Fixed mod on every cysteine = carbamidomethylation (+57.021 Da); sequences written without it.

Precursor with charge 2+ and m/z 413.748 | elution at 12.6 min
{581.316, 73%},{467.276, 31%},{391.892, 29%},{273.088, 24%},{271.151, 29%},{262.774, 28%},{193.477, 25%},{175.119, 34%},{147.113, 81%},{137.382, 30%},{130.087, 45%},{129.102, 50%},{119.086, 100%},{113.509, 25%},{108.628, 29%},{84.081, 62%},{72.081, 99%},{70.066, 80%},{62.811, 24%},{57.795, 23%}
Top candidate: RNPVNVK
How sure: confident
Mods: none | Calculated mass: 825.4821 Da | Share of listed intensity explained: 60% | Bond coverage: 4 of 6 | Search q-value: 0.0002 | Protein's organism: Bacillus atrophaeus | Neutral mass: 825.481 Da | Stretches of unproven order: R1-N2, P3-V4
Ions assigned: 147.113 = y1, 271.151 = b2, 467.276 = b4, 581.316 = b5, 129.102 = y1-H2O, 130.087 = y1-NH3, 70.066 = imm(P), 72.081 = imm(V), 84.081 = imm(K-NH3)

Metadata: The sample under study is from Bacillus atrophaeus ATCC 9372. The digestion used trypsin. Instrument | Q Exactive HF.